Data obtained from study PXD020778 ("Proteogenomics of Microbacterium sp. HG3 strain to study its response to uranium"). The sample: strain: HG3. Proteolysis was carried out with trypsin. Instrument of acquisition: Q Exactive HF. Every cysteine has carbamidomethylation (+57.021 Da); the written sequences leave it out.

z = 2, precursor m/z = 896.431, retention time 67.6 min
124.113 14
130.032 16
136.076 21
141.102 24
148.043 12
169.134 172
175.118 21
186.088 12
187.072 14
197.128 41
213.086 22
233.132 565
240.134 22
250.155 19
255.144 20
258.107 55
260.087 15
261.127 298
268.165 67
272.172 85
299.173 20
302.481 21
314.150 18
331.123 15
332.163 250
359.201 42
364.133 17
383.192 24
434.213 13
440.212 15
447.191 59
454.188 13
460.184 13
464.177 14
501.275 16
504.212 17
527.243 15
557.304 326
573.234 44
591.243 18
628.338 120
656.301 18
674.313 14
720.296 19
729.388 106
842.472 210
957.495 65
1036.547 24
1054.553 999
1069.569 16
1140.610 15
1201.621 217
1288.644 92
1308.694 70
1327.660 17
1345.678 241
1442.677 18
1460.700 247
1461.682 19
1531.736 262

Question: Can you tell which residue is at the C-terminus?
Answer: Arginine [R].

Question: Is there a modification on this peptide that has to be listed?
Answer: Yes, the following: oxidation on M1.

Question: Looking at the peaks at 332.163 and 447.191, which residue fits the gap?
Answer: They sit 115.028 apart, and that matches aspartate (D) (residue mass 115.027).

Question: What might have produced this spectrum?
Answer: M[Oxidation]IADGSFPDLTAPTSPR (almost certain, 99%)

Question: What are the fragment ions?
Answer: 175.118 = y1, 197.128 = b2-CH4SO, 213.086 = int(PD), 233.132 = a2, 255.144 = y2-NH3, 260.087 = int(DGS), 261.127 = b2, 268.165 = b3-CH4SO, 272.172 = y2, 314.150 = b3-H2O, 331.123 = int(ADGS), 332.163 = b3, 359.201 = y3, 383.192 = b4-CH4SO, 440.212 = b5-CH4SO, 447.191 = b4, 504.212 = b5, 527.243 = b6-CH4SO, 557.304 = y5, 573.234 = b6-H2O, 591.243 = b6, 628.338 = y6, 674.313 = b7-CH4SO, 720.296 = b7-H2O, 729.388 = y7, 842.472 = y8, 957.495 = y9, 1036.547 = y10-H2O, 1054.553 = y10, 1201.621 = y11, 1288.644 = y12, 1327.660 = y13-H2O, 1345.678 = y13, 1442.677 = y14-H2O, 1460.700 = y14, 1531.736 = y15
Further peaks fit a co-eluting peptide: DAALNPAAAAAAAAAAPASAR (2+), giving 187.072 = b2, 258.107 = b3, 501.275 = y5, 1069.569 = y13, 1140.610 = y14, 1308.694 = y16